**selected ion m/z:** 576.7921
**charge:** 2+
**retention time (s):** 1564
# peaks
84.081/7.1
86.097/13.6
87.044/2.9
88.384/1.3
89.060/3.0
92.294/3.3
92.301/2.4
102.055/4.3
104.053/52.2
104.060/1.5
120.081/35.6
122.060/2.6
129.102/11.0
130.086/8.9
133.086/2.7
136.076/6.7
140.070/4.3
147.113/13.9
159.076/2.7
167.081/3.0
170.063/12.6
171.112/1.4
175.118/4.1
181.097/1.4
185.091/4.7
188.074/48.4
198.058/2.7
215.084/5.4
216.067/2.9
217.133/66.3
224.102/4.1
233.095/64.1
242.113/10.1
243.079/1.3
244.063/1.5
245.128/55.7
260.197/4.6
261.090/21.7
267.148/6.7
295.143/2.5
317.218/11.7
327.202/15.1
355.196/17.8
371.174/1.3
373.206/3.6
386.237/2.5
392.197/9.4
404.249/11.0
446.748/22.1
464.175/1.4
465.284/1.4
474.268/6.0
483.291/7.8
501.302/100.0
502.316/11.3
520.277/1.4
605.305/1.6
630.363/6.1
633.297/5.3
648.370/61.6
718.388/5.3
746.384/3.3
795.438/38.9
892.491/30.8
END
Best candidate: MEPFFPSGLK
Reliability: firm
Close rivals: none found
Modified residues: none
Chemical formula: C55H81N11O14S
Calculated monoisotopic mass: 1151.5685 Da
Precursor mass error: +1.0 ppm
Neutral mass: 1151.570 Da
Residues whose order the peaks leave open: M1-E2
Fragment matches: 84.081 immonium K-NH3 | 86.097 immonium L/I | 102.055 immonium E | 104.053 immonium M | 120.081 immonium F | 129.102 y1-H2O | 130.086 y1-NH3 | 147.113 y1 | 167.081 int PS-H2O | 171.112 int GL | 185.091 int PS | 217.133 int PF-CO | 224.102 int PSG-H2O | 233.095 a2 | 242.113 int PSG | 243.079 b2-H2O | 245.128 int PF | 260.197 y2 | 261.090 b2 | 267.148 int FF-CO | 295.143 int FF | 317.218 y3 | 355.196 int PSGL | 386.237 y4-H2O | 392.197 int PFF | 404.249 y4 | 446.748 y8++ | 483.291 y5-H2O | 501.302 y5 | 630.363 y6-H2O | 648.370 y6 | 795.438 y7 | 892.491 y8

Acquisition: Digestion protease: trypsin. Fragmentation mode: HCD.